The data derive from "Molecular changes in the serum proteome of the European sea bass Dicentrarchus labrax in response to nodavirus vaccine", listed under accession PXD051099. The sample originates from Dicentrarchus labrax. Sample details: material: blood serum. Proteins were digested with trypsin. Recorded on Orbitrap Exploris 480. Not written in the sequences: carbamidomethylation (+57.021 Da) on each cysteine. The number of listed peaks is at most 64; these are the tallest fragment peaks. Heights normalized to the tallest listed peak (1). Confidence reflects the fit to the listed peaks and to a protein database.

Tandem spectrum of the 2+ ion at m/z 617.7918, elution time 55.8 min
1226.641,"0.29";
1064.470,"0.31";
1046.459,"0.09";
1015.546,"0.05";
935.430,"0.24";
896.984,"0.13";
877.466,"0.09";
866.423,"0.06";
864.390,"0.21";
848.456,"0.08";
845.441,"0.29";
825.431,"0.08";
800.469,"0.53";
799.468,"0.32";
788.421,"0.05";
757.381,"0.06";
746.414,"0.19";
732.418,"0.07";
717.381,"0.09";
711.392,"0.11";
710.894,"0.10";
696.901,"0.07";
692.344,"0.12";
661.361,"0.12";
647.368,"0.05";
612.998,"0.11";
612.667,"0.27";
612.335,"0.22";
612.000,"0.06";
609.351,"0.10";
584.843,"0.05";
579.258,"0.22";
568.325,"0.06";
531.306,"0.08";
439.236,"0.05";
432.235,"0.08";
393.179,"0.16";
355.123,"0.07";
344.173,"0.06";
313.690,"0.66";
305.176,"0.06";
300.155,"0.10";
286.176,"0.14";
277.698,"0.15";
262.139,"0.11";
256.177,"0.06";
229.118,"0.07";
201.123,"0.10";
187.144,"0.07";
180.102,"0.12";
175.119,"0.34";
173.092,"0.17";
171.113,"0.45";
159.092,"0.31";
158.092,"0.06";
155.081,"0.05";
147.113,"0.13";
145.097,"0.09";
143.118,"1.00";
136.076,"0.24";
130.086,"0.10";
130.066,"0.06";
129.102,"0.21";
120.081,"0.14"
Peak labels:
mz,ion
147.113,y1 +K
262.139,y2 +D
393.179,y3 +M
579.258,y4 +W
692.344,y5 +I
864.390,y7 +GD
935.430,y8 +A
1064.470,y9 +E
171.113,b2 +AV
300.155,b3 +E
129.102,y1-18
130.086,y1-17
1046.459,y9-18
143.118,a2
159.092,immonium W
Best candidate: AVEAGDIWMDK
P(correct): 99%
Modifications: none
Precursor error: -0.8 ppm
Backbone bonds with an ion: 8 of 10
Species: Dicentrarchus labrax
Neutral mass: 1233.569 Da
Probable co-eluting peptide: RVVRDPNGIGAWVAWR (3+, m/z 618.01): y1 175.119, b2 256.177, y3 432.235, y4 531.306, y5 717.381, y6 788.421, y7 845.441, y9 1015.546, y11 1226.641